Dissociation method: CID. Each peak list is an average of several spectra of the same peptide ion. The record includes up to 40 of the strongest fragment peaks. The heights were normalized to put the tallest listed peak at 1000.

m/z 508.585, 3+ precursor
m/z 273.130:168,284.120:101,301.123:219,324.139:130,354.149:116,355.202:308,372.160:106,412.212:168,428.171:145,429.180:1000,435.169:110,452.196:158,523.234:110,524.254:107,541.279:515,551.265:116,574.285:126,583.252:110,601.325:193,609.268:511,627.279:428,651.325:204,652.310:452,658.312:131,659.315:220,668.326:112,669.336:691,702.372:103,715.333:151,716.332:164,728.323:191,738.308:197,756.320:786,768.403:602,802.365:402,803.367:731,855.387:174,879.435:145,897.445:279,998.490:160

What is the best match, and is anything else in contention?
HYAGPTEVQWHAK (high)

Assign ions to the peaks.
ion	m/z
y3 +HAK	355.202
y4 +W	541.279
y5 +Q	669.336
y6 +V	768.403
y7 +E	897.445
y8 +T	998.490
b2 +HY	301.123
b3 +A	372.160
b4 +G	429.180
b6 +PT	627.279
b7 +E	756.320
b8 +V	855.387
y4-17	524.254
y5-17	652.310
y7-18	879.435
b3-18	354.149
b6-18	609.268
b7-18	738.308
a2	273.130
a7	728.323
internal WH	324.139
internal QWH	452.196
internal QWHA	523.234
internal VQWH	551.265